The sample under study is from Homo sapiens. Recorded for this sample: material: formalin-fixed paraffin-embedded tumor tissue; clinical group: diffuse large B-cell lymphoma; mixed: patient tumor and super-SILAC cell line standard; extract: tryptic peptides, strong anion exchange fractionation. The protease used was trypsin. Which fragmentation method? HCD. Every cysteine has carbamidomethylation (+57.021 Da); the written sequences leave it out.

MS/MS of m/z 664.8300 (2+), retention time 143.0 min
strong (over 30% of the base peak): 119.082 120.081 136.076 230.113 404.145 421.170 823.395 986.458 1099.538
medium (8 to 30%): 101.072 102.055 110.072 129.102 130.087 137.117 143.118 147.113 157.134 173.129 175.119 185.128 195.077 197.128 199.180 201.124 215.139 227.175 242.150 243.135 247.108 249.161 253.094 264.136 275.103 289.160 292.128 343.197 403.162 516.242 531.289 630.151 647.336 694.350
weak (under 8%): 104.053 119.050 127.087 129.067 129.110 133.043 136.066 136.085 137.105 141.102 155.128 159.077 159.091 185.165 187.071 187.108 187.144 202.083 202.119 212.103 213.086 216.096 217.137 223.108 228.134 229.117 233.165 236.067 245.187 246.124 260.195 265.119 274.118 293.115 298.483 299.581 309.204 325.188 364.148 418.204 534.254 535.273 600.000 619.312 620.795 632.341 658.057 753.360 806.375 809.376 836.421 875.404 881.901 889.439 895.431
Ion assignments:
101.072 imm(Q)
102.055 imm(E)
136.076 imm(Y)
175.119 y1+
202.119 a2+
212.103 b2-H2O+
213.086 b2-NH3+
230.113 b2+
289.160 y2+
325.188 b3-H2O+
343.197 b3+
418.204 y3+
531.289 y4+
534.254 internal-QLYE
694.350 y5+
806.375 y6-NH3+
823.395 y6+
986.458 y7+
1099.538 y8+
Suggested sequence: TQLYEYLQ[Deamidated]NR
Estimated confidence: 90%
Close rivals: TQLYEYLQN[Deamidated]R (prob. 10%)
Mods: deamidation on Q8
Formula: C59H89N15O20
Matched intensity: 34%
Backbone bonds with an ion: 8 of 9
Source protein: Nucleolar protein 58 (NOP58, Q9Y2X3)
Protein positions: 269-278
Species: Homo sapiens